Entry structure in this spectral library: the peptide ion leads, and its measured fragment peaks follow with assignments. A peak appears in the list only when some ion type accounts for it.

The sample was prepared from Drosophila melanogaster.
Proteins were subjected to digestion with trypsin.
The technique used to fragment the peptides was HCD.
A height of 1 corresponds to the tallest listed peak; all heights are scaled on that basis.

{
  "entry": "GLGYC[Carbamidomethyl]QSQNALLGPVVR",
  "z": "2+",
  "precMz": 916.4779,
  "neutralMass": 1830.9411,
  "mz_array": [136.076,171.114,175.120,228.135,470.310,527.333,640.417,938.587,1153.670,1192.547,1281.727],
  "intensity_array": [0.691,0.191,0.787,0.281,0.399,1.000,0.602,0.437,0.729,0.231,0.306],
  "assignment": ["imm(Y)","b2","y1","b3","y4","y5","y6","y9","y11","b11","y12"]
}
Match confidence: 99%

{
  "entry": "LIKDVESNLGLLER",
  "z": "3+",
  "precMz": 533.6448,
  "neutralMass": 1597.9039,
  "mz_array": [102.056,143.118,171.113,175.120,199.181,202.083,215.139,227.176,229.120,243.135,244.130,287.136,304.162,343.200,400.220,417.247,470.299,472.242,530.332,569.368,587.354,698.411,700.439,785.445,814.486,881.475,882.467,884.484,899.487],
  "intensity_array": [0.053,0.054,0.046,0.204,0.228,0.037,0.031,0.061,0.045,0.035,0.037,0.049,0.101,0.026,0.038,0.346,0.053,0.042,0.212,0.039,1.000,0.030,0.137,0.039,0.030,0.037,0.037,0.033,0.110],
  "assignment": ["imm(E)","LG-28 internal","LG internal","y1","a2","SN internal","LE-28 internal","b2","VE internal","LE internal","KD internal","y2-17","y2","KDV internal","y3-17","y3","b4","KDVE internal","y4","b5","y5","b6","y6","b7","y7","b8-18","b8-17","y8-17","b8"]
}
Match confidence: 99%

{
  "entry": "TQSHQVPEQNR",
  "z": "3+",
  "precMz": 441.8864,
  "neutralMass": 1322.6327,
  "mz_array": [101.072,110.072,175.119,197.104,199.109,212.104,225.099,227.103,230.114,266.126,289.163,291.636,322.163,353.158,400.195,417.222,426.211,436.195,452.225,454.206,528.254,546.266,564.256,582.266,626.290,643.318,681.334,742.387,870.451],
  "intensity_array": [0.099,0.101,0.093,0.043,0.040,0.033,0.139,0.049,0.092,0.036,0.032,0.051,0.127,0.141,0.036,0.207,0.032,0.045,0.046,0.085,0.045,0.195,0.033,0.200,0.077,1.000,0.059,0.081,0.080],
  "assignment": ["imm(Q)","imm(H)","y1","SH-28 internal","PE-28 internal","b2-18","SH internal","PE internal","b2","HQ internal","y2","b5(2+)","y5(2+)","QSH internal","y3-17","y3","a4","b4-18","SHQV internal","b4","y4-18","y4","b5-18","b5","y5-17","y5","b6","y6","y7"]
}
Match confidence: 99%

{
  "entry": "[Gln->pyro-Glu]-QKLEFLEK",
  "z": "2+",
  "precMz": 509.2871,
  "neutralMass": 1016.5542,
  "mz_array": [101.072,102.056,120.082,129.103,130.087,147.114,222.125,240.135,258.146,276.157,335.209,353.220,389.242,390.204,536.309,629.330,647.345,665.354,778.440],
  "intensity_array": [0.104,0.102,0.620,1.000,0.321,0.432,0.115,0.475,0.176,0.174,0.182,0.273,0.153,0.111,0.278,0.081,0.113,0.302,0.244],
  "assignment": ["imm(Q)","imm(E)","imm(F)","y1-18","y1-17","y1","b2-18","b2","y2-18","y2","b3-18","b3","y3","LEF internal","y4","b5","y5-18","y5","y6"]
}
Match confidence: 99%

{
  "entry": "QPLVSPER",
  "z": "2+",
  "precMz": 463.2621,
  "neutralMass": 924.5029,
  "mz_array": [158.093,175.120,208.109,209.093,384.188,401.215,454.255,488.248,507.295,587.317,700.402,733.396],
  "intensity_array": [0.069,0.385,0.487,0.202,0.075,0.298,0.611,1.000,0.051,0.368,0.741,0.102],
  "assignment": ["y1-17","y1","b2-18","b2-17","y3-17","y3","precursor-18(2+)","y4","b5-18","y5","y6","b7-18"]
}
Match confidence: 99%